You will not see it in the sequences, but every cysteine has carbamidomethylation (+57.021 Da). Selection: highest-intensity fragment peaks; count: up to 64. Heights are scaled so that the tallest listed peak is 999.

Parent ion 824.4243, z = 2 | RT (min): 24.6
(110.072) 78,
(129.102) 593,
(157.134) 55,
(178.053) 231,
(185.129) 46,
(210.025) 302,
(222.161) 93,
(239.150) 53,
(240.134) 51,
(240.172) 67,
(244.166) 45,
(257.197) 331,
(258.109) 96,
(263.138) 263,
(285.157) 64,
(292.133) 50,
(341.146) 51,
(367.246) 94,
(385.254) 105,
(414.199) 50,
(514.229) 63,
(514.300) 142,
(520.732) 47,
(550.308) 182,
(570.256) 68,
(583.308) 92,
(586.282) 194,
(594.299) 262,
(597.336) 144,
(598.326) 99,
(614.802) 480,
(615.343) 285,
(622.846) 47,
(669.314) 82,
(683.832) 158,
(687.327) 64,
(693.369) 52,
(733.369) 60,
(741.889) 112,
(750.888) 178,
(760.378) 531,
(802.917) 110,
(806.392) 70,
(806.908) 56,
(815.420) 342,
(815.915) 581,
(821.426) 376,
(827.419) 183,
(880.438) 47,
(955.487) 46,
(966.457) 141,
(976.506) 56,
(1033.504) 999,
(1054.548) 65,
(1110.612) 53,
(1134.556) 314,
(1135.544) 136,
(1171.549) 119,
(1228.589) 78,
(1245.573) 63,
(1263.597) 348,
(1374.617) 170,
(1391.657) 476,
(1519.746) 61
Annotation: 240.172 is b2-17 | 257.197 is b2 | 258.109 is int(QE) | 285.157 is int(QVG) | 341.146 is int(PDQ) | 367.246 is b3-18 | 385.254 is b3 | 514.300 is b4 | 594.299 is y5 | 597.336 is b5-18 | 598.326 is b5-17 | 615.343 is b5 | 687.327 is y12-18^2+ | 693.369 is y6 | 733.369 is b13-17^2+ | 741.889 is b13^2+ | 760.378 is y13^2+ | 815.420 is parent-18^2+ | 815.915 is parent-17^2+ | 821.426 is y7 | 827.419 is b7 | 955.487 is b8 | 1033.504 is y9 | 1054.548 is b9 | 1134.556 is y10 | 1245.573 is y11-18 | 1263.597 is y11 | 1374.617 is y12-17 | 1391.657 is y12 | 1519.746 is y13
Putative IDs:
1) KKQETPDQVGSQRF - very high
Chemical formula: C70H114N22O24
Calculated monoisotopic mass: 1646.8376 Da
Precursor error: -2.2 ppm
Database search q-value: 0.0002
From protein: Protein kinase C epsilon type (PRKCE, Q02156)
Protein positions: 224-237
Order not fixed by the main ion series: P6-D7, G10-R13

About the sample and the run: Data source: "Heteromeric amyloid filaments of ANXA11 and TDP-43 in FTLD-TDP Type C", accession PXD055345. Sample organism: Homo sapiens. Sample details: material: prefrontal cortex, sarkosyl-insoluble filament extract; clinical group: FTLD-TDP type C; extract: sarkosyl-insoluble, chymotrypsin digest; fraction: 1. For digestion, chymotrypsin was used. Fragmentation: HCD; instrument: Q Exactive Plus.